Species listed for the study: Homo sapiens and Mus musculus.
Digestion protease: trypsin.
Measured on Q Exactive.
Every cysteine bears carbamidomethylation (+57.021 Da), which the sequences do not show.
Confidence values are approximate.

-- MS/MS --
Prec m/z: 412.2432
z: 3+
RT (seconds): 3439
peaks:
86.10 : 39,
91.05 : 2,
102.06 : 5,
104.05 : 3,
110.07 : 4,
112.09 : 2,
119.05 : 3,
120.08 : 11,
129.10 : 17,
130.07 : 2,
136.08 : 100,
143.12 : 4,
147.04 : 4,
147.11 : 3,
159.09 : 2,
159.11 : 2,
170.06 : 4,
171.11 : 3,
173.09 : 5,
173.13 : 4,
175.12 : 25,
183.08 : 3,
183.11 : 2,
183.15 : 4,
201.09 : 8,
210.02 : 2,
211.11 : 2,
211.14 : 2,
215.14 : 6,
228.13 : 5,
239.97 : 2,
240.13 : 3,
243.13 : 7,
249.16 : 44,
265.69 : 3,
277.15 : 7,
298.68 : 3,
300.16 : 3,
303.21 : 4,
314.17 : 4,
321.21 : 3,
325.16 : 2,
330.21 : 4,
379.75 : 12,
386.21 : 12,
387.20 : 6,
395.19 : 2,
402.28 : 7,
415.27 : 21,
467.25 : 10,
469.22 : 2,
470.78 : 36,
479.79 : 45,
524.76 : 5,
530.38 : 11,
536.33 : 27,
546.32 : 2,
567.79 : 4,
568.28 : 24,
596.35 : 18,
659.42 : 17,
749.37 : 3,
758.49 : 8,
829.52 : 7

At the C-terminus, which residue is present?
R (arginine).

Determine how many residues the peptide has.
It contains 10 residues.

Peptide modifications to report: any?
No, none.

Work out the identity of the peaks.
y_1	175.12
y_2	303.21
y_3	402.28
y_4	530.38
y_4^2	265.69
y_5	659.42
y_5^2	330.21
y_6	758.49
y_6^2	379.75
y_7	829.52
y_7^2	415.27
y_8^2	479.79
y_9^2	536.33
b_2	277.15
y_5-H2O^2	321.21
y_8-H2O^2	470.78
a_2	249.16
AV-CO internal	143.12
AV internal	171.11
EA-CO internal	173.09
EA-H2O internal	183.08
EA internal	201.09
LE-CO internal	215.14
LE internal	243.13
EAV internal	300.16
Imm-L/I	86.10
Imm-E	102.06
Imm-R-NH3	112.09
Imm-Y	136.08

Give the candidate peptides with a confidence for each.
YLEAVEKVKR
Reliability: secure

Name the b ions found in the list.
b2.

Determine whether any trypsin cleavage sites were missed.
2, after K7 and K9.

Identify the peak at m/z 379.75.
The peak at m/z 379.75 comes from y_6^2, that is, the last 6 residues (VEKVKR), charge 2+.

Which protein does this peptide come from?
RNA-binding protein RO60 (RO60, P10155, Homo sapiens), residues 228 to 237 (not unique: other genes encoding it, 1).